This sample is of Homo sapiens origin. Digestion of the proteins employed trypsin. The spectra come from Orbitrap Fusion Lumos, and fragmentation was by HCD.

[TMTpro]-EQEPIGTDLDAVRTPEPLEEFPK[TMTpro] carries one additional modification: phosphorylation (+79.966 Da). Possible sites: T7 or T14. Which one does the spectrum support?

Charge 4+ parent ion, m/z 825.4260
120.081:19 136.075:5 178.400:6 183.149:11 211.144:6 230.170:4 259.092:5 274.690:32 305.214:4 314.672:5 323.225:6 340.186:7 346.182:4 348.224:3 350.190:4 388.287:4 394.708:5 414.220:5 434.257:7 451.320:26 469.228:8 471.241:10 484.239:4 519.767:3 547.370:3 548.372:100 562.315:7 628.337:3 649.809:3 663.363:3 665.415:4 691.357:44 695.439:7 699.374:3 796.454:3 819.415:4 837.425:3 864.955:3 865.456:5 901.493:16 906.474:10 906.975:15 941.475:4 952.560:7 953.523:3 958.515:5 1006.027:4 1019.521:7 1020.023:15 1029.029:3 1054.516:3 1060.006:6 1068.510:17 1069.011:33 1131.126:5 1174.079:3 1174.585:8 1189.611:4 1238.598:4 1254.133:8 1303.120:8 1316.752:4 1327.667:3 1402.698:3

[TMTpro]-EQEPIGTDLDAVRT[Phospho]PEPLEEFPK[TMTpro], with T14 as the site. A modification at T14 accounts for b13 2+ at 864.955, b8 at 1174.585 and b10 at 1402.698, whereas one at T7 does not.

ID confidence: 0.99
Fragment assignments: 120.081: immonium F, 183.149: int. PI-CO, 211.144: int. PI, 259.092: int. EE, 274.690: y2 2+, 305.214: whole tag, 340.186: int. EPI, 348.224: y3 2+, 434.257: b1, 451.320: y1, 469.228: int. EPLE, 484.239: int. PIGTD, 548.372: y2, 562.315: b2, 663.363: a3, 691.357: b3, 695.439: y3, 864.955: b13 2+, 865.456: b13 2+ isotope, 901.493: b5, 906.474: b14-H3PO4 2+, 906.975: b14-H3PO4 2+ isotope, 953.523: y5, 958.515: b6, 1019.521: b16-H3PO4 2+, 1020.023: b16-H3PO4 2+ isotope, 1060.006: b16-NH3 2+, 1068.510: b16 2+, 1069.011: b16 2+ isotope, 1174.585: b8, 1402.698: b10